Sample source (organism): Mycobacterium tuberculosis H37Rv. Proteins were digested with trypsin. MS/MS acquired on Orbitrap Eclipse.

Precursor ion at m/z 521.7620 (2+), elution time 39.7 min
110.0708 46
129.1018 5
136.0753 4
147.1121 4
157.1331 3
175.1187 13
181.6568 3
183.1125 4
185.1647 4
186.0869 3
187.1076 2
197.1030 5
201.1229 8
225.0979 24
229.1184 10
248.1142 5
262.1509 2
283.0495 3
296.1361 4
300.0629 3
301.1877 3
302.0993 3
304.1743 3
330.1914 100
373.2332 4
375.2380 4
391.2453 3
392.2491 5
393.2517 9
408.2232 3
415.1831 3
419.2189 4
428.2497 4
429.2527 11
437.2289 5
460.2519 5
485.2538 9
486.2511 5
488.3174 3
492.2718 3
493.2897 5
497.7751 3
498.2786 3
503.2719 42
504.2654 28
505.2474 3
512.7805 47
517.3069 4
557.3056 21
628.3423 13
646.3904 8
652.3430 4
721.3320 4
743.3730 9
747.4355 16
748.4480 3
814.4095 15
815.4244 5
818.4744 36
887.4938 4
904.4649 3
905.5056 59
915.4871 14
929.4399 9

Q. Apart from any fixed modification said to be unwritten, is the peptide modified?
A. Negative.

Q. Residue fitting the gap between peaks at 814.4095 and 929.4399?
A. The spacing of 115.0304 matches aspartate (D), whose residue mass is 115.0269.

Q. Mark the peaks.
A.
y1	175.1187
y4	460.2519
y5	557.3056
y6	628.3423
y7	743.3730
y8	814.4095
y9	929.4399
b2	229.1184
b4	415.1831
a2	201.1229

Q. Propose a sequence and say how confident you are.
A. LDADAPVADR (99%)

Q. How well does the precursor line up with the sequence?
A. The computed m/z is 521.7618; the error is therefore +0.3 ppm.

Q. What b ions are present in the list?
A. b2 and b4.

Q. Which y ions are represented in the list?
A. y1, y4, y5, y6, y7, y8 and y9.